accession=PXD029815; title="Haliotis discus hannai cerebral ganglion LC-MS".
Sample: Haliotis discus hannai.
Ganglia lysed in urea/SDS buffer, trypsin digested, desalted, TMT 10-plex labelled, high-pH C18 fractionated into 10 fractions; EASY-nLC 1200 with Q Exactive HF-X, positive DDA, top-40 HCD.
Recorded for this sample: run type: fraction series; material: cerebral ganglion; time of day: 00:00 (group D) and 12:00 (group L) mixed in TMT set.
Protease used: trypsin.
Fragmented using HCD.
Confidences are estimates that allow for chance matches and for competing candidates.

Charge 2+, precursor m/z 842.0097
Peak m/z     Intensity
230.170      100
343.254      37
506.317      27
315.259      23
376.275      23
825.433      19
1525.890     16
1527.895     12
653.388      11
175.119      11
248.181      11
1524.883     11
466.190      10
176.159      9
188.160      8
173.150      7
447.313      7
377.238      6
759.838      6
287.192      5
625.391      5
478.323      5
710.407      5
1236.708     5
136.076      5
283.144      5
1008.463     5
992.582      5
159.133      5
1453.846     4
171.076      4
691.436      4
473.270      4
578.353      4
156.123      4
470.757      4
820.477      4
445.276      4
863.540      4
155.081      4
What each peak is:
intact tag 230.17
y1 376.28
b1 377.24
y2 447.31
y3 578.35
y4 691.44
y5 820.48
b3 863.54
b4 992.58
b6 1236.71
Assignment: (+229.16)-FEK(+229.16)ELMAK(+229.16) - high
Modifications: a TMT 6/10/11-plex tag on the N-terminus, a TMT 6/10/11-plex tag on K3 and a TMT 6/10/11-plex tag on K8 | Calculated mass: 1682.0045 Da | Precursor error: +0.2 ppm | Explained intensity: 36% | Bonds covered: 6 of 7 | Measured neutral mass: 1682.005 Da